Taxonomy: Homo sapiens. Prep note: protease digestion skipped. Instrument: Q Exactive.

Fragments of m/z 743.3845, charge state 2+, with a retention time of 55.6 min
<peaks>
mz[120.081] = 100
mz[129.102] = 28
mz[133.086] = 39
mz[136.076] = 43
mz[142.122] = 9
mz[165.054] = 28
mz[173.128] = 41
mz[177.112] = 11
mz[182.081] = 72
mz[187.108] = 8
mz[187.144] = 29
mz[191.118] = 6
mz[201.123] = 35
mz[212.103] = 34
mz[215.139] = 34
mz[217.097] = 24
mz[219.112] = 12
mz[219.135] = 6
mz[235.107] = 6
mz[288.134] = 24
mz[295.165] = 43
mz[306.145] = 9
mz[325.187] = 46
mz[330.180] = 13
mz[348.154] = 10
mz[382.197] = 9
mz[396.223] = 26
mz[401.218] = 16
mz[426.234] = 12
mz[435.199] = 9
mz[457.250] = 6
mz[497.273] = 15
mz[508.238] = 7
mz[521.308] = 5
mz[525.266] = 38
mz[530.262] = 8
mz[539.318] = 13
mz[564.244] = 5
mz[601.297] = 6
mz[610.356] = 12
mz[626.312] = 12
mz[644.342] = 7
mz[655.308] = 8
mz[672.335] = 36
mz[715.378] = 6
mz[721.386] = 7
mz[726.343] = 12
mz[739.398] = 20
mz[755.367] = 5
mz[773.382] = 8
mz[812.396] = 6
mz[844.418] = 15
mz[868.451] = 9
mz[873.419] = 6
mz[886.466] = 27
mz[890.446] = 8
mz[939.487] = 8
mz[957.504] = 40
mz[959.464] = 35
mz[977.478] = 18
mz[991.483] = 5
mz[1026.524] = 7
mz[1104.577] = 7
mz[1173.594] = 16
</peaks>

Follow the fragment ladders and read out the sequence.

The precursor at m/z 743.3845, charge 2+, has a neutral mass of 1484.754 Da.

y ions in order from the C-terminus, measured from water plus a proton (19.018):
y1 182.081: +163.063 = Y
y2 295.165: +113.084 = L/I
y3 382.197: +87.032 = S
From the last y ion up to MH+: 1103.56 = an unread stretch

b-ion ladder, read starting at the N-terminus, from a single proton (1.007):
b2 215.139: +214.132 = tentatively L/I + T, order unknown
b4 426.234: +211.095 = tentatively N + P, order unknown
b5 539.318: +113.084 = L/I
b6 610.356: +71.038 = A
b7 739.398: +129.042 = E
b8 886.466: +147.068 = F
b9 957.504: +71.038 = A
b10 1104.577: +147.073 = F
MH+ less water exceeds the last b ion by 363.17, corresponding to an unread stretch

So far the sequence reads [214.132][211.095]LAEFAFSLY, with masses in place of the unread parts. L is written for L/I.

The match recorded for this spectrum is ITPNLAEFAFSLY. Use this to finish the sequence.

IT accounts for the 214.132 gap (calc. 214.132).
PN accounts for the 211.095 gap (calc. 211.096).
Calculated mass 1484.755 Da; observed 1484.754 Da.

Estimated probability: 99%
Marked peaks: y1 at 182.081; y2 at 295.165; y3 at 382.197; b2 at 215.139; b4 at 426.234; b5 at 539.318; b6 at 610.356; b7 at 739.398; b8 at 886.466; b9 at 957.504; b10 at 1104.577; b5-H2O at 521.308; b7-H2O at 721.386; b8-H2O at 868.451; b9-H2O at 939.487; b11-H2O at 1173.594; a2 at 187.144; SL-CO internal at 173.128; FA-CO internal at 191.118; SL internal at 201.123; PN internal at 212.103; FS-H2O internal at 217.097; FA internal at 219.112; FS internal at 235.107; AFS-H2O internal at 288.134; AFS internal at 306.145; PNL internal at 325.187; AEF internal at 348.154; PNLA internal at 396.223; PNLAE internal at 525.266; PNLAEF internal at 672.335; imm F at 120.081; imm Y at 136.076